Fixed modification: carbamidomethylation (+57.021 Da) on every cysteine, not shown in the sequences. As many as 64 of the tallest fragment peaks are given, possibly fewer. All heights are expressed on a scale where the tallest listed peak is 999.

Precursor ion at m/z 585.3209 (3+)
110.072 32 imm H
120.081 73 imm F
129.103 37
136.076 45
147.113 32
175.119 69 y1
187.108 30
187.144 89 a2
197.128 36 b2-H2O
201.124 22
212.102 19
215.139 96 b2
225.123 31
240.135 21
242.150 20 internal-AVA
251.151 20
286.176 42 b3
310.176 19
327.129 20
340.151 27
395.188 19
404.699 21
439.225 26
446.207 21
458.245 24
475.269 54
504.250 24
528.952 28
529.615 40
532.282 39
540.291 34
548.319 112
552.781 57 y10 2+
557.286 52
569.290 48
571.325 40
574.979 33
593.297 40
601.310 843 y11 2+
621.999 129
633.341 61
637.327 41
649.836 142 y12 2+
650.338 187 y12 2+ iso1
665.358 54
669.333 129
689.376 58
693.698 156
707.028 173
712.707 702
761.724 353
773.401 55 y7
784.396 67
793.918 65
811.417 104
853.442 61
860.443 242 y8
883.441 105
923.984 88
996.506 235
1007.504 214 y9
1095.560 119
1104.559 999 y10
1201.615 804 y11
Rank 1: TIAVAPPPFSSFAVHGR, probability 0.99
Modifications: none; Elemental formula: C82H124N22O21; Precursor error: +5.5 ppm; Intensity explained: 52%; Bond coverage: 9 of 16; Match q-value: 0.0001; Protein: Uncharacterized protein (BN1205_075480, V4ZEE5)

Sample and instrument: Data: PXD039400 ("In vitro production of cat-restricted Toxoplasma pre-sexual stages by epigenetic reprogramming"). Species listed for the study: Homo sapiens and Toxoplasma gondii RH. The proteins underwent trypsin digestion. Acquired on Q Exactive HF.